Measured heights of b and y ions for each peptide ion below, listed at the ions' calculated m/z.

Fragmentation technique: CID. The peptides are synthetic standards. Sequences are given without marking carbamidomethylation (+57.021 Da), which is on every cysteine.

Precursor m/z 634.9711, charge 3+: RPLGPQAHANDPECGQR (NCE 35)
579.294	100 [b11++]
746.325	79 [y6]
429.241	23 [b8++]
464.759	23 [b9++]
720.415	16 [b7]
975.395	15 [y8]
521.781	11 [b10++]
873.902	10 [y16++]
1046.432	9 [y9]
692.342	9 [b13++]
520.230	8 [y4]
649.272	6 [y5]
649.378	6 [b6]
861.352	5 [y7]
592.249	5 [y10++]
373.666	5 [y6++]
857.474	4 [b8]
1157.581	3 [b11]
768.834	3 [y14++]
360.711	2 [b7++]
800.868	2 [b15++]
360.199	2 [y3]
523.720	1 [y9++]
772.357	1 [b14++]
254.161	1 [b2]
424.267	1 [b4]
367.245	1 [b3]
1183.491	1 [y10]
303.178	1 [y2]
431.180	1 [y7++]
325.140	1 [y5++]
325.193	1 [b6++]
928.511	1 [b9]
1042.554	1 [b10]
740.323	1 [y13++]
488.201	1 [y8++]
261.163	1 [b5++]
1254.528	1 [y11]
1254.634	1 [b12]
691.797	1 [y12++]
1382.587	1 [y12]

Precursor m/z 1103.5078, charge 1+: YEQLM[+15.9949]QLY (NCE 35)
922.434	100 [b7]
809.350	27 [b6]
681.291	14 [b5]
811.402	10 [y6]
570.259	7 [y4]
683.343	4 [y5]
534.256	4 [b4]
421.172	3 [b3]
940.444	1 [y7]
423.224	1 [y3]

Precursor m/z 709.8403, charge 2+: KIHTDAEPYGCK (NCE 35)
589.251	100 [y10++]
624.281	57 [y5]
1040.435	50 [y9]
636.788	34 [b11++]
824.361	33 [y7]
645.793	30 [y11++]
939.388	29 [y8]
795.400	29 [b7]
1177.494	18 [y10]
595.320	15 [b5]
379.245	8 [b3]
364.165	7 [y3]
1055.516	7 [b9]
753.324	7 [y6]
1290.578	6 [y11]
666.357	5 [b6]
1112.537	5 [b10]
1272.568	4 [b11]
307.143	3 [y2]
480.293	3 [b4]
527.228	3 [y4]
242.186	2 [b2]
528.261	1 [b9++]
892.452	1 [b8]
556.772	1 [b10++]
520.721	1 [y9++]
398.203	1 [b7++]
470.197	1 [y8++]
377.165	1 [y6++]
412.684	1 [y7++]

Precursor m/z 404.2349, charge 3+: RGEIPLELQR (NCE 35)
277.158	100 [b5++]
456.257	78 [b4]
545.304	68 [y4]
416.262	53 [y3]
378.224	53 [y6++]
333.700	38 [b6++]
454.764	21 [b8++]
303.178	20 [y2]
666.393	17 [b6]
398.222	16 [b7++]
658.388	10 [y5]
795.436	8 [b7]
175.119	8 [y1]
273.156	8 [y4++]
208.634	6 [y3++]
518.793	4 [b9++]
343.172	4 [b3]
553.309	3 [b5]
755.441	2 [y6]
228.632	1 [b4++]
908.520	1 [b8]
152.092	1 [y2++]
172.090	1 [b3++]
329.698	1 [y5++]

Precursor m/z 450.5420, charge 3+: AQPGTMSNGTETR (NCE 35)
575.761	100 [y11++]
200.103	42 [b2]
405.209	6 [y3]
586.265	6 [b6]
563.278	6 [y5]
382.680	4 [y7++]
506.257	2 [y4]
339.164	2 [y6++]
276.167	2 [y2]
455.225	2 [b5]
354.177	2 [b4]
673.297	1 [b7]
253.632	1 [y4++]
677.321	1 [y6]
282.143	1 [y5++]
787.340	1 [b8]
764.353	1 [y7]
639.791	1 [y12++]
175.119	1 [y1]
297.156	1 [b3]
498.724	1 [y9++]
844.362	1 [b9]
203.108	1 [y3++]

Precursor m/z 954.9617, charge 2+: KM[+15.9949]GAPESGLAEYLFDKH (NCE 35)
890.914	100 [y16++]
1505.727	89 [y13]
1625.752	67 [b15]
1753.847	59 [b16]
877.427	38 [b16++]
1363.656	35 [b13]
822.414	34 [y6]
1087.509	32 [b11]
1279.632	28 [y11]
1510.725	23 [b14]
1250.572	22 [b12]
1633.786	21 [y15]
887.429	19 [b9]
1022.494	19 [y8]
753.367	18 [y13++]
813.379	18 [b15++]
817.396	18 [y15++]
404.196	17 [b4]
1192.600	14 [y10]
659.351	13 [y5]
546.267	13 [y4]
630.292	13 [b6]
399.199	7 [y3]
284.172	7 [y2]
1135.578	7 [y9]
717.324	6 [b7]
755.866	5 [b14++]
958.466	4 [b10]
788.886	4 [y14++]
276.138	4 [b2]
682.332	4 [b13++]
774.345	3 [b8]
1408.674	3 [y12]
625.790	3 [b12++]
1576.764	2 [y14]
640.320	2 [y11++]
501.249	1 [b5]
1780.821	1 [y16]
333.159	1 [b3]
568.293	1 [y9++]
544.258	1 [b11++]
479.737	1 [b10++]
444.218	1 [b9++]
704.841	1 [y12++]